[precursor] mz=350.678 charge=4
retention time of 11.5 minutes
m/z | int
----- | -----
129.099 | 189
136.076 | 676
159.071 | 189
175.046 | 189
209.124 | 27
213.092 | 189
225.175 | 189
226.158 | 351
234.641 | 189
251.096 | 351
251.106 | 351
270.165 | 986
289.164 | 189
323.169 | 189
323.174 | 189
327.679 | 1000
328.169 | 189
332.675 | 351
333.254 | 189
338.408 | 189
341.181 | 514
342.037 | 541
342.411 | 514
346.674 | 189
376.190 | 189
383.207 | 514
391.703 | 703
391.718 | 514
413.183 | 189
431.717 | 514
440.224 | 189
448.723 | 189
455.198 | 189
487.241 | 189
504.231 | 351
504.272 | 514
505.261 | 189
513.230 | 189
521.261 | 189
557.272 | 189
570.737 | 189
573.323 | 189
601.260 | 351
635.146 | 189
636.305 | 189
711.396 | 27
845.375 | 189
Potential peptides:
#1 KPDYNQDAHRR [very high]
Mods: none; Formula: C58H90N22O19; Theoretical neutral mass: 1398.6753 Da; Share of listed intensity explained: 42%; Bonds covered: 8 of 10; Protein match: alpha-amylase (AMY1.1_1, A0A438FMB4); Residues: 228-238; Neutral mass: 1398.683 Da
Peak annotations:
imm. Y 136.076
b2-NH3 209.124
b2 226.158
y3^2 234.641
y4^2 270.165
b3-H2O 323.169
y5^2 327.679
b3 341.181
y6^2 391.703
y7-NH3^2 440.224
y7^2 448.723
b4 504.231
y8-H2O^2 521.261
b5-NH3 601.260
y10^2 636.305

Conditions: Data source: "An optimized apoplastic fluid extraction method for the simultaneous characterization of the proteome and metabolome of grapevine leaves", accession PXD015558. The sample material stems from Vitis vinifera. Experimental condition: material: leaf apoplastic fluid; extract: apoplastic proteins, methanol/ammonium acetate precipitated, in-gel trypsin digest. The digestion used trypsin. Acquired on TripleTOF 6600.